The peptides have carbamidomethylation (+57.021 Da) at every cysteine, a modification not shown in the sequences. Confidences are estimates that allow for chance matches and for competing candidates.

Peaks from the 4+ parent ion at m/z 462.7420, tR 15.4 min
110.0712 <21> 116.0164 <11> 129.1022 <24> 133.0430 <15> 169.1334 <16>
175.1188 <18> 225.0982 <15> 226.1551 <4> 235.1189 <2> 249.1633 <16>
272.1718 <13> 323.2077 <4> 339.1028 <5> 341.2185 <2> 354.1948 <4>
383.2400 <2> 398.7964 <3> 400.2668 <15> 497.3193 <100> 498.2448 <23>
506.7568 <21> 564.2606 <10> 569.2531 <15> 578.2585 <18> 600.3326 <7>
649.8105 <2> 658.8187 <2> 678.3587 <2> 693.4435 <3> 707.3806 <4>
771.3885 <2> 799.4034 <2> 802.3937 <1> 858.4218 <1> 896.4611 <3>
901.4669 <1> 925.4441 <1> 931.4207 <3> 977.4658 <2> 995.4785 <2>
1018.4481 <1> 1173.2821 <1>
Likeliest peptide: HSPKVETTDCPVPPKR [0.90]
Elemental formula: C79H130N24O25S
Mass error: +1.6 ppm
Bond coverage: 7 of 15
Protein: Structural maintenance of chromosomes flexible hinge domain-containing protein 1 (SMCHD1, A6NHR9)
Protein positions: 1973-1988
Explained peaks:
110.0712 <21>[imm(H)] 116.0164 <11>[unknown] 129.1022 <24>[unknown] 133.0430 <15>[imm(C(cam))] 169.1334 <16>[unknown]
175.1188 <18>[y1] 225.0982 <15>[b2] 226.1551 <4>[internal PK] 235.1189 <2>[unknown] 249.1633 <16>[y4(2+)]
272.1718 <13>[unknown] 323.2077 <4>[internal PPK] 339.1028 <5>[unknown] 341.2185 <2>[unknown] 354.1948 <4>[unknown]
383.2400 <2>[y3-NH3] 398.7964 <3>[unknown] 400.2668 <15>[y3] 497.3193 <100>[y4] 498.2448 <23>[b9(2+)]
506.7568 <21>[unknown] 564.2606 <10>[unknown] 569.2531 <15>[b10-H2O(2+)] 578.2585 <18>[b10(2+)] 600.3326 <7>[unknown]
649.8105 <2>[unknown] 658.8187 <2>[unknown] 678.3587 <2>[b6] 693.4435 <3>[y6] 707.3806 <4>[unknown]
771.3885 <2>[unknown] 799.4034 <2>[unknown] 802.3937 <1>[unknown] 858.4218 <1>[unknown] 896.4611 <3>[unknown]
901.4669 <1>[unknown] 925.4441 <1>[unknown] 931.4207 <3>[unknown] 977.4658 <2>[b9-H2O] 995.4785 <2>[b9]
1018.4481 <1>[unknown] 1173.2821 <1>[unknown]

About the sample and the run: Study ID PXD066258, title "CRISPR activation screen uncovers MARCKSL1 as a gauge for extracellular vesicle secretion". The sample derives from Homo sapiens. Proteolysis: trypsin. The technique used to fragment the peptides was HCD.